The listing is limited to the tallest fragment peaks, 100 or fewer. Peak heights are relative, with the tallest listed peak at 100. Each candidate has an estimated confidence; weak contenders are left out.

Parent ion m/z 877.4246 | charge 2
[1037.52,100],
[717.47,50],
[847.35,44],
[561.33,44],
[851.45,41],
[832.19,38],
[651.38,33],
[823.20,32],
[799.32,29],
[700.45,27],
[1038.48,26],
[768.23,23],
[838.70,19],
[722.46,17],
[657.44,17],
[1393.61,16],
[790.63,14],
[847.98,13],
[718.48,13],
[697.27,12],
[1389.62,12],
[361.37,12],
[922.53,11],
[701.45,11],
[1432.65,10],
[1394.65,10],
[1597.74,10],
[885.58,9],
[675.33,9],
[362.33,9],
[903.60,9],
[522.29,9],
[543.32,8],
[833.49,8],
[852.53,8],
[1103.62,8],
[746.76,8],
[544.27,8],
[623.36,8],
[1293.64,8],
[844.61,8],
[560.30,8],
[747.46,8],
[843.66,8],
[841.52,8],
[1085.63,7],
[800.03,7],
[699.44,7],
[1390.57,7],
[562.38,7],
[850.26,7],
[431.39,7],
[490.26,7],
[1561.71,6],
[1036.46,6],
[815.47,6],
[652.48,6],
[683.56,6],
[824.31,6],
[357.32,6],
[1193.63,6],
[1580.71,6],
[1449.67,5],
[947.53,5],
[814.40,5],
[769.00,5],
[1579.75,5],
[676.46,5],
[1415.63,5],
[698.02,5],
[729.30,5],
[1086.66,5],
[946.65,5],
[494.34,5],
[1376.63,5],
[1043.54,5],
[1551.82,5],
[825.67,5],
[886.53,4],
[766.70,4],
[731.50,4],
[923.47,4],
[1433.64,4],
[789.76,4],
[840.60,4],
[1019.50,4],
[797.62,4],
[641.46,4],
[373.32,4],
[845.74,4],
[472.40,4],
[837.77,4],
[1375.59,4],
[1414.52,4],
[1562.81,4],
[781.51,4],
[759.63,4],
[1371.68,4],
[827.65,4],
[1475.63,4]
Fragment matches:
361.37 → y(3) +VSR
490.26 → y(4) +E
561.33 → y(5) +A
717.47 → y(6) +R
903.60 → y(8) +AD
1103.62 → y(10) +AE
362.33 → b(1) +(+304.21)-G
522.29 → b(2) +C(+57.02)
651.38 → b(3) +E
722.46 → b(4) +A
851.45 → b(5) +E
922.53 → b(6) +A
1037.52 → b(7) +D
1193.63 → b(8) +R
1393.61 → b(10) +AE
1579.75 → b(12) +VS
790.63 → b(12)++
472.40 → y(4)-H2O
699.44 → y(6)-H2O
700.45 → y(6)-NH3
814.40 → y(7)-H2O
815.47 → y(7)-NH3
885.58 → y(8)-H2O
1085.63 → y(10)-H2O
833.49 → b(5)-H2O
1019.50 → b(7)-H2O
1376.63 → b(10)-NH3
1561.71 → b(12)-H2O
494.34 → a(2)
623.36 → a(3)
1551.82 → a(12)
543.32 → y(5)-H2O or y(10)-H2O++
562.38 → y(5) isotope
652.48 → b(3) isotope
701.45 → y(6)-NH3 isotope
718.48 → y(6) isotope
852.53 → b(5) isotope
923.47 → b(6) isotope
1038.48 → b(7) isotope
1394.65 → b(10) isotope
1580.71 → b(12) isotope
Assignment: (+304.21)-GC(+57.02)EAEADRAEVSR
ID confidence: 0.99
Modified residues: an iTRAQ 8-plex tag on the N-terminus and carbamidomethylation on C2; Intensity explained: 54%; Bonds covered: 11 of 12; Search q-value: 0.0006; Observed mass: 1752.835 Da

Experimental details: The sample comes from Rattus rattus. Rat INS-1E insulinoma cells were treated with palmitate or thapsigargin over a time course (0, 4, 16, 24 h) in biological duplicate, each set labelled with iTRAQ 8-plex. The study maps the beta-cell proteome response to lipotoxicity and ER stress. The sample: material: INS-1E insulinoma cells; strain: INS-1E. The enzyme used for digestion was trypsin. Run on LTQ Orbitrap Velos, fragmented with CID. Fragment m/z values are accurate only to about 0.5.